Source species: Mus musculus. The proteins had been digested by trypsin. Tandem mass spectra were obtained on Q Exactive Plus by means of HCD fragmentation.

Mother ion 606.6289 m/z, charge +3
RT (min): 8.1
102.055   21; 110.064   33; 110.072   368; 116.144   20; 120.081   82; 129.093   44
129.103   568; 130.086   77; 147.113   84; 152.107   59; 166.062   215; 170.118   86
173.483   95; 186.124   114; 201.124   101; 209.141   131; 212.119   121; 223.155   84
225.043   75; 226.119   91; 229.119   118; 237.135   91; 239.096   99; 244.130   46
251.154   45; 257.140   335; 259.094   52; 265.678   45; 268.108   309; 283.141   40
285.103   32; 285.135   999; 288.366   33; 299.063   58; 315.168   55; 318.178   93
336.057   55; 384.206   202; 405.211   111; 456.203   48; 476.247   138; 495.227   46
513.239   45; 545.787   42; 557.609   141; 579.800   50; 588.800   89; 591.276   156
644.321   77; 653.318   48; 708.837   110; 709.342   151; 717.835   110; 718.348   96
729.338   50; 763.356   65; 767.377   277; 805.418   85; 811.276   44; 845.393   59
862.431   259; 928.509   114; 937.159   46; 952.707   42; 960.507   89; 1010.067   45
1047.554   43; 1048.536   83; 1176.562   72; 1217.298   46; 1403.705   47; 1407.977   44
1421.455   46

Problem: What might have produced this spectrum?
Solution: {"FHVEEEGKGK[+86.0368]DASGNK": "90%"}

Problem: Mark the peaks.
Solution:
mz,ion
102.055,imm E
110.072,imm H
120.081,imm F
129.103,y1-H2O
130.086,y1-NH3
147.113,y1
186.124,int(GK)
201.124,int(VE-CO)
209.141,int(HV-CO)
229.119,int(VE)
237.135,int(HV)
244.130,y2-NH3
257.140,a2
259.094,int(EE)
285.135,b2
315.168,int(EGK)
318.178,y3
384.206,b3
405.211,y4
476.247,y5
495.227,b4-H2O
513.239,b4
557.609,y15+++
579.800,y11-H2O++
588.800,y11++
591.276,y6
644.321,y12-H2O++
653.318,y12++
708.837,y13-H2O++
709.342,y13-H2O++ 13C
717.835,y13++
767.377,y14++
805.418,y7
845.393,y8-NH3
862.431,y8
1047.554,y10